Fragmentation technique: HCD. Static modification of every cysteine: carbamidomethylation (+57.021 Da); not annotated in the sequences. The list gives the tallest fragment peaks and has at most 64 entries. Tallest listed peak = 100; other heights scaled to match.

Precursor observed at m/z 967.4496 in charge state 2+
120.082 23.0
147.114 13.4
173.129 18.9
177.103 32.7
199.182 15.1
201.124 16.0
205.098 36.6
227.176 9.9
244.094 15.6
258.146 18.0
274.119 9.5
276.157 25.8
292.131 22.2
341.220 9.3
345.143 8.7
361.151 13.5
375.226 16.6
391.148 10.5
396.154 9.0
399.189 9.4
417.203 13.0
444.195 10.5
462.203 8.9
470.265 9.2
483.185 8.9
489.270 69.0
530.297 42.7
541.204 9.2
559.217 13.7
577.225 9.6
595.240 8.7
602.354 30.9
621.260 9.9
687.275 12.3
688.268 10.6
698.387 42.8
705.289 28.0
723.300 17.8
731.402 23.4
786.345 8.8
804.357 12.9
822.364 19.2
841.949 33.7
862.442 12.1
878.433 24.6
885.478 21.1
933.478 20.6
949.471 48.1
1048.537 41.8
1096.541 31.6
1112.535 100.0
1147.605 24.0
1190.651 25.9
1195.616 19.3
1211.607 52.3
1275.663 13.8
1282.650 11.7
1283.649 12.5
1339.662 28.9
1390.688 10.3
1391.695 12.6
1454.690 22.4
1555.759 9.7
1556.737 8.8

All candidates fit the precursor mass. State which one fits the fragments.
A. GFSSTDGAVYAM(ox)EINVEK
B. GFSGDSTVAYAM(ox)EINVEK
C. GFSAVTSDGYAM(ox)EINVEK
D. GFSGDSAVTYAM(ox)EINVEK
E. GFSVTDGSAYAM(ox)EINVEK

Option A. Looking at matched b and y ions, we get 18 for A, 13 for B, 12 for C, 12 for D and 12 for E.

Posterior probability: 99%
Fragment assignments:
mz,ion
147.11,y1
276.16,y2
375.23,y3
489.27,y4
602.35,y5
731.40,y6
878.43,y7
949.47,y8
1112.54,y9
1211.61,y10
1282.65,y11
1339.66,y12
1454.69,y13
205.10,b2
292.13,b3
595.24,b6
723.30,b8
822.36,b9
258.15,y2-H2O
885.48,y8-CH4SO
1048.54,y9-CH4SO
1147.61,y10-CH4SO
1275.66,y12-CH4SO
1390.69,y13-CH4SO
274.12,b3-H2O
361.15,b4-H2O
462.20,b5-H2O
577.23,b6-H2O
705.29,b8-H2O
804.36,b9-H2O
177.10,a2
244.09,int DGA
345.14,int TDGA
391.15,int SSTD
120.08,imm F
1283.65,y11+i
1391.70,y13-CH4SO+i